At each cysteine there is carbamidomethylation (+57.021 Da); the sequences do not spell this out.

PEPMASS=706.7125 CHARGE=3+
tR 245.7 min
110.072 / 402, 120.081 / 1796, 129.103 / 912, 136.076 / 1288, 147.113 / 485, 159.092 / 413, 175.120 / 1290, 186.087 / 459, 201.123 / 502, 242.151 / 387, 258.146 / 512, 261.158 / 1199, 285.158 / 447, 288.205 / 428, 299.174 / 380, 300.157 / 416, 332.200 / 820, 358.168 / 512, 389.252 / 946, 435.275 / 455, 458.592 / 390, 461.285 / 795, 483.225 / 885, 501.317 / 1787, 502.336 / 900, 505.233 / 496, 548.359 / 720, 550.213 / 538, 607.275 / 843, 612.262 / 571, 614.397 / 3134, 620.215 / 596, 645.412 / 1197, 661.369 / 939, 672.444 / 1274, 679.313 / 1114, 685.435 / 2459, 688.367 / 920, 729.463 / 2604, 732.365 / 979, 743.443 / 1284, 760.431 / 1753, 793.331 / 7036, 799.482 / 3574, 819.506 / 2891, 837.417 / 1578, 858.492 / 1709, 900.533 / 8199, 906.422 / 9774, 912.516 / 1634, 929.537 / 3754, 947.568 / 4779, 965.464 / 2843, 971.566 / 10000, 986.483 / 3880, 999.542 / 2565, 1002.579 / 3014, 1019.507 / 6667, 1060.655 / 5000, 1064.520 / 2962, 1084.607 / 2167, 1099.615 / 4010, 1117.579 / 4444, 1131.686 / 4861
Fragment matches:
y1 +R 175.12
y4 +NLV 501.32
y5 +I 614.40
y6 +A 685.44
y7 +N 799.48
y8 +T 900.53
y9 +A 971.57
y10 +Q 1099.62
b5 607.28
b7 +AD 793.33
b8 +L 906.42
b9 +L 1019.51
int(NA) 186.09
int(LQ) 242.15
int(NAI) 299.17
int(ADL) 300.16
Imm-F 120.08
Sequences that fit: {"KDTFDADLLQATNAINLVR": "99%"}
Modified residues: none
Formula: C92H152N26O31
Calculated mass: 2117.1117 Da
Error: +1.9 ppm
Explained intensity: 45%
Species: Toxoplasma gondii

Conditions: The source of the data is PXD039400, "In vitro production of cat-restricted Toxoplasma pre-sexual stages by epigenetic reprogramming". Species listed for the study: Homo sapiens and Toxoplasma gondii RH. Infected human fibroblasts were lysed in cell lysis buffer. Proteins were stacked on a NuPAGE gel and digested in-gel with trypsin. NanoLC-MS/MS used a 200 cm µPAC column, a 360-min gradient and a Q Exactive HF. Recorded for this sample: strain: RH AP2XII-1 mAID / AP2XI-2 mAID; material: infected human foreskin fibroblast cells; genotype: AP2XII-1 and AP2XI-2 conditional double knockdown (auxin-inducible degron); treatment: indole-3-acetic acid (AP2 depletion); time: 48 h; medium: DMEM with 10% fetal bovine serum. The proteins underwent trypsin digestion. Instrument for these spectra: Q Exactive HF.